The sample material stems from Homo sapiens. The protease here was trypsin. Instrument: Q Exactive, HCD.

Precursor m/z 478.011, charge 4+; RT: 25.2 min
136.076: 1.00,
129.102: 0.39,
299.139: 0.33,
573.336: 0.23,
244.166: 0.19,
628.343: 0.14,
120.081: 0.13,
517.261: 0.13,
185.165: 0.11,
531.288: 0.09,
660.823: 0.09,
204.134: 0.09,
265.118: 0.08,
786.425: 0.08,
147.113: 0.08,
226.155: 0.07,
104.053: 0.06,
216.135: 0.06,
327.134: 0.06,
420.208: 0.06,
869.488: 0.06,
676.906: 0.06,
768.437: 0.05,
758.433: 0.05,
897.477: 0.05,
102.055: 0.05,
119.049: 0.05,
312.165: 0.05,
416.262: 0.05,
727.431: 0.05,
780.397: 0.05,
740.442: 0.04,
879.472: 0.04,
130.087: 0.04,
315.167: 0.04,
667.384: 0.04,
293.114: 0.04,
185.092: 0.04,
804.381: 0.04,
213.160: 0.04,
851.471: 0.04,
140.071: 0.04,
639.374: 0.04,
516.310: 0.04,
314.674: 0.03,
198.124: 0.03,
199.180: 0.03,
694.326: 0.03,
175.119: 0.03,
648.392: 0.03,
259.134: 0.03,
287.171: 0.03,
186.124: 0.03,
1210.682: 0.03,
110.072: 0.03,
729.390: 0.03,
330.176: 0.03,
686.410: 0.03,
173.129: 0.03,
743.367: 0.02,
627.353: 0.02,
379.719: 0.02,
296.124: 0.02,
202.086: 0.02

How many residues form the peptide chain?
18 residues in total.

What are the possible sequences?
YYETGSIRPGVIGGSKPK
Chance of being right: 99%

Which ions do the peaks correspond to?
imm. E at 102.055 | y1-H2O at 129.102 | y1-NH3 at 130.087 | imm. Y at 136.076 | y1 at 147.113 | int(VI-CO) at 185.165 | int(SK-H2O) at 198.124 | int(VI) at 213.160 | int(SK) at 216.135 | y2-H2O at 226.155 | y2 at 244.166 | int(YE-CO) at 265.118 | y6++ at 287.171 | int(YE) at 293.114 | a2 at 299.139 | int(IGGS) at 315.167 | b2 at 327.134 | int(GGSK) at 330.176 | y5 at 516.310 | y6 at 573.336 | y13++ at 648.392 | y14++ at 676.906 | y7 at 686.410 | y15++ at 727.431

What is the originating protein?
Paired box protein Pax-8 (PAX8, Q06710), residues 65 to 82.

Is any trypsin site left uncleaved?
It has none.

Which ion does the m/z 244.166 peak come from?
The peak at m/z 244.166 belongs to y2, i.e. the last 2 residues (PK), charge 1+.

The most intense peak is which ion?
Ion imm. Y is the peak at m/z 136.076: the immonium ion of tyrosine.